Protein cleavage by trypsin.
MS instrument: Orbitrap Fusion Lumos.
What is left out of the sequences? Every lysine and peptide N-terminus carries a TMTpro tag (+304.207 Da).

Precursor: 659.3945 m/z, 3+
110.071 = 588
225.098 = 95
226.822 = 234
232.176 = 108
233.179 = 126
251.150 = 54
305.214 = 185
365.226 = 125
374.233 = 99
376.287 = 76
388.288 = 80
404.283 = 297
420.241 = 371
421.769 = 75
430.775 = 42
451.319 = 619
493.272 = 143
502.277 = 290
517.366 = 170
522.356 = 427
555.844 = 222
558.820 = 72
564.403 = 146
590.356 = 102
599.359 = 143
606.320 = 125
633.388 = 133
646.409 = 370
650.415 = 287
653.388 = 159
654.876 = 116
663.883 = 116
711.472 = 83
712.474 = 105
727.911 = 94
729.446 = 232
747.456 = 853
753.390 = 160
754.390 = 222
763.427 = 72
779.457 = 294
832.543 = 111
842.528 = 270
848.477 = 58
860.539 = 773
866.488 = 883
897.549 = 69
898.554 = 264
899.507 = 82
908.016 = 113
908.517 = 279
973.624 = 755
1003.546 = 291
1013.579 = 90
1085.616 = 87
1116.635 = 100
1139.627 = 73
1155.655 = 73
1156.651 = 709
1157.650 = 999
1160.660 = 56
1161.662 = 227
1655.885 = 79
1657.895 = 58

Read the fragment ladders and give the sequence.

The precursor's neutral mass is 1975.162 Da, given m/z 659.3945 and charge 3+.

y ladder as read from the C-terminus, with water plus a proton (19.018) as the base:
y1 451.319: +432.301 = K(+304.21)
y2 522.356: +71.037 = A
y3 650.415: +128.059 = Q
y4 779.457: +129.042 = E
y5 866.488: +87.031 = S
y6 1003.546: +137.058 = H
y7 1116.635: +113.089 = L/I
Last y ion to MH+: 859.53 = a gap, left open

Take a proton (1.007) as the start and read the b series from the N-terminus:
b1 404.283: +403.276 = V with the terminal +304.21
b2 517.366: +113.083 = L/I
b3 646.409: +129.043 = E
b4 747.456: +101.047 = T
b5 860.539: +113.083 = L/I
b6 973.624: +113.085 = L/I

VLETILHSEQAK matches; calculated mass 1975.160 Da. The ladders do not distinguish L from I.

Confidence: almost certain
Peak identities:
- 110.07: Imm-H
- 225.10: HS internal
- 251.15: LH internal
- 305.21: cleaved tag
- 376.29: a1
- 404.28: b1
- 451.32: y1
- 493.27: y6-H2O++
- 502.28: y6++
- 517.37: b2
- 522.36: y2
- 555.84: b7++
- 558.82: y7++
- 590.36: b8-H2O++
- 599.36: b8++
- 633.39: y3-NH3
- 646.41: b3
- 650.42: y3
- 653.39: parent-H2O+++
- 654.88: b9-H2O++
- 663.88: b9++
- 727.91: b10++
- 729.45: b4-H2O
- 747.46: b4
- 763.43: b11++
- 779.46: y4
- 832.54: a5
- 842.53: b5-H2O
- 848.48: y5-H2O
- 860.54: b5
- 866.49: y5
- 973.62: b6
- 1003.55: y6
- 1116.64: y7